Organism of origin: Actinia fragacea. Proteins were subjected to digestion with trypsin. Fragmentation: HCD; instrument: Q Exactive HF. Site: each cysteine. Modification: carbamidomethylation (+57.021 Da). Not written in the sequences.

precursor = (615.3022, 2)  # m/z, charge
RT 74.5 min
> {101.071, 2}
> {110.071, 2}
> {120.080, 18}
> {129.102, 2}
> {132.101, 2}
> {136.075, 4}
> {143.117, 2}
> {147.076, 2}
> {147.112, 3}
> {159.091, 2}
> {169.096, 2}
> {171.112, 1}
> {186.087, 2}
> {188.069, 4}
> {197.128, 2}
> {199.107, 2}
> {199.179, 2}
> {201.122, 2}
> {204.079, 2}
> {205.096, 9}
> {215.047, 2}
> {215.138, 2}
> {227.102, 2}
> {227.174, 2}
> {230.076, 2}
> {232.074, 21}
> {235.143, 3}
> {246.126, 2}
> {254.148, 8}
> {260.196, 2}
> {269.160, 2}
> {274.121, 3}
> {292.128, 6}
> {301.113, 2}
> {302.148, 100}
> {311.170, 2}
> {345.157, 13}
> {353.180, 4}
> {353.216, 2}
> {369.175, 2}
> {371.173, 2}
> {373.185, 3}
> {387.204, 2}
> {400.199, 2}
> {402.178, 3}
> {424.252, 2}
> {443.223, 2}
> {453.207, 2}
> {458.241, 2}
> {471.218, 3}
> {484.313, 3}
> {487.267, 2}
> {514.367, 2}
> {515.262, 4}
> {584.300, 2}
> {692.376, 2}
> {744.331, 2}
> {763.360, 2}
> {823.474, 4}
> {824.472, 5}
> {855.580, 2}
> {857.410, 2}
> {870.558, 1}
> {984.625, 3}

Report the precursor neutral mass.
Take the m/z, subtract 1.00728, multiply what remains by 2, and you get 1228.590 Da.

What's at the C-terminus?
That is tryptophan (W).

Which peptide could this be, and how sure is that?
ACIIGLDGGAPW
Estimated probability: 99%

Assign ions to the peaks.
143.12  IG-CO internal
159.09  imm(W)
169.10  AP internal
171.11  IG internal
186.09  GGA internal
199.18  II-CO internal
204.08  a2
205.10  y1
227.17  II internal
230.08  DGG internal
232.07  b2
246.13  CI-CO internal
274.12  CI internal
301.11  DGGA internal
302.15  y2
345.16  b3
373.19  y3
387.20  CII internal
458.24  b4
487.27  a5
515.26  b5
857.41  b9